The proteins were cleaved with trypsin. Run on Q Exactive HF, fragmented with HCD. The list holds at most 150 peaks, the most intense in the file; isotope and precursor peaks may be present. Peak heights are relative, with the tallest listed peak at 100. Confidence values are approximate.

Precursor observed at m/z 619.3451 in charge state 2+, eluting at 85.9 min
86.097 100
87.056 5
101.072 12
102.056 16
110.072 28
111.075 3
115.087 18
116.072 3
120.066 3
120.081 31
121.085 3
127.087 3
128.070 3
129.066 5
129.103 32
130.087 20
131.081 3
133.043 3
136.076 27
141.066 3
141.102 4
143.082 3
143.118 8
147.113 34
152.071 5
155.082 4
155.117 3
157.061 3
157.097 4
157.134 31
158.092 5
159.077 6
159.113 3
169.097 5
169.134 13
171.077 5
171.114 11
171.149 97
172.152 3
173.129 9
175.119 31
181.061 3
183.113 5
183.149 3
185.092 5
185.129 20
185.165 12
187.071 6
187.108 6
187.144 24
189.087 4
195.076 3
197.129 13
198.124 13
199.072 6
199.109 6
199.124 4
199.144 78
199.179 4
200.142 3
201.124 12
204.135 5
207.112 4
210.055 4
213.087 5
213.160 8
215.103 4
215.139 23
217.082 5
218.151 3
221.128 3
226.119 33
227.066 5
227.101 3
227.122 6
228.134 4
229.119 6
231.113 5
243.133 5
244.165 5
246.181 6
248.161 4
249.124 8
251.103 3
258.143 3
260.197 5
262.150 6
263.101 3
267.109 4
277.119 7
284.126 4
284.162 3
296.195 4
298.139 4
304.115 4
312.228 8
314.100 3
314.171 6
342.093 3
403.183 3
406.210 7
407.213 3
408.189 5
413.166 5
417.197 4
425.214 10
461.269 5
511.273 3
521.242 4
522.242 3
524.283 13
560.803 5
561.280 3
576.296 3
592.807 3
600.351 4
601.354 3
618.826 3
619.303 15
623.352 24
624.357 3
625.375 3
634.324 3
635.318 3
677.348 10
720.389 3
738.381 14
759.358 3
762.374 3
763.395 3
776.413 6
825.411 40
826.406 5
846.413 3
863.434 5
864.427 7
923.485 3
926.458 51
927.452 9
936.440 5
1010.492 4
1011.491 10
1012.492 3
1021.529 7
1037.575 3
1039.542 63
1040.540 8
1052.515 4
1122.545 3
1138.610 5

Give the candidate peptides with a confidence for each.
* VVLTSDVVYSR - 0.99

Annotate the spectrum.
m/z 86.097: imm L/I
m/z 136.076: imm Y
m/z 158.092: y1-NH3
m/z 171.077: int. TS-H2O
m/z 171.149: a2
m/z 172.152: a2 isotope
m/z 175.119: y1
m/z 185.165: int. VL-CO
m/z 187.108: int. DV-CO
m/z 187.144: int. LT-CO
m/z 189.087: int. TS
m/z 197.129: int. LT-H2O
m/z 199.144: b2
m/z 213.160: int. VL
m/z 215.103: int. DV
m/z 215.139: int. LT
m/z 251.103: int. YS
m/z 262.150: y2
m/z 304.115: int. TSD
m/z 312.228: b3
m/z 403.183: int. TSDV
m/z 408.189: y3-NH3
m/z 417.197: int. LTSD
m/z 425.214: y3
m/z 511.273: y9-H2O^2
m/z 524.283: y4
m/z 560.803: y10-H2O^2
m/z 623.352: y5
m/z 624.357: y5 isotope
m/z 738.381: y6
m/z 825.411: y7
m/z 926.458: y8
m/z 1021.529: y9-H2O
m/z 1039.542: y9
m/z 1040.540: y9 isotope
m/z 1138.610: y10
Likely also present: AIEFVTDSQVK (2+, m/z 618.83): y1 147.113, b2 185.129, y2 246.181, b3 314.171, y4 461.269, y5 576.296, y6 677.348, y7 776.413, y8 923.485